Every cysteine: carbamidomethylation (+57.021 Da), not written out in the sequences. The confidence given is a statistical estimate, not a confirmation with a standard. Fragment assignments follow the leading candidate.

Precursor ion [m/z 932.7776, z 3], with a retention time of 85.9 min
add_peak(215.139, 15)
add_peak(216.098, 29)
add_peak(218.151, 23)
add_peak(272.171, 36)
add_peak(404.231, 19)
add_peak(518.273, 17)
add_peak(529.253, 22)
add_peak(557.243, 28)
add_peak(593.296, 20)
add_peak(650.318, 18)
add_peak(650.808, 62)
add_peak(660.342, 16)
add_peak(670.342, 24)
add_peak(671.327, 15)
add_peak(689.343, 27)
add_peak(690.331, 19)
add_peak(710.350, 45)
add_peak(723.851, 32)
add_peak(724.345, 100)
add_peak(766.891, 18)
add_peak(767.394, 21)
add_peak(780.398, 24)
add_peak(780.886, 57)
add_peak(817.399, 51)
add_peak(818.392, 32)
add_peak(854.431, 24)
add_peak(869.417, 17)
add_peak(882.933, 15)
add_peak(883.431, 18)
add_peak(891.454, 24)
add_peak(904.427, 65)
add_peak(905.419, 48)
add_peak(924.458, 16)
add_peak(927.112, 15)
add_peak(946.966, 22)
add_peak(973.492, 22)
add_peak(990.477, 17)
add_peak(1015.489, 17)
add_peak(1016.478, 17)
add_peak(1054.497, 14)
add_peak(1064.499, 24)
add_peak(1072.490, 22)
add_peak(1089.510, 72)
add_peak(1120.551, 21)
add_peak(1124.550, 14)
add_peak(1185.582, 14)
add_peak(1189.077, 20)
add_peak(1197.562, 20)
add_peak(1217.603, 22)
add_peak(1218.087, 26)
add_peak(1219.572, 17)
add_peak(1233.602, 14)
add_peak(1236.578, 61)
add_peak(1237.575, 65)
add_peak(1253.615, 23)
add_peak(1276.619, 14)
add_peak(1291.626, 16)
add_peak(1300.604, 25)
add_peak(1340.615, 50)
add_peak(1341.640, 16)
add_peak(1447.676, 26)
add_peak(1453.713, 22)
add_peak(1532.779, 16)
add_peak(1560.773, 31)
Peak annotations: 218.151 y2 | 404.231 y3 | 518.273 y4 | 689.343 y6 | 904.427 y9 | 1089.510 y11 | 1236.578 y12 | 1120.551 y20^2 | 1189.077 y21^2 | 1217.603 y22^2 | 216.098 b3 | 557.243 b6 | 670.342 b7 | 817.399 b8 | 973.492 b9 | 1185.582 b11 | 593.296 b11^2 | 1300.604 b12 | 650.808 b12^2 | 1447.676 b13 | 724.345 b13^2 | 1560.773 b14 | 780.886 b14^2 | 854.431 b15^2 | 882.933 b16^2 | 946.966 b17^2 | 990.477 b18^2 | 1054.497 b20^2 | 1072.490 y11-NH3 | 529.253 a6 | 927.112 parent-NH3^3 | 883.431 b16^2 13C | 1237.575 y12 13C
Plausible peptides:
  SGAFGHLFRPDN[Deamidated]FIFGQSGAGNNWAK (confidence 0.99)
Mods: deamidation on N12; Calculated mass: 2795.3204 Da; Error: -3.4 ppm; Bond coverage: 19 of 25; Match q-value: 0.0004; Protein match: Tubulin beta-3 chain (TUBB3, Q13509); Neutral mass: 2795.311 Da

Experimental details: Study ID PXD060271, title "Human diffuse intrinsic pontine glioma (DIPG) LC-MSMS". Taxonomy: Homo sapiens. The sample: material: cells; extract: anti-Flag immunoprecipitation. Enzymatic digestion was performed using trypsin. MS instrument: Q Exactive HF | fragmentation: HCD.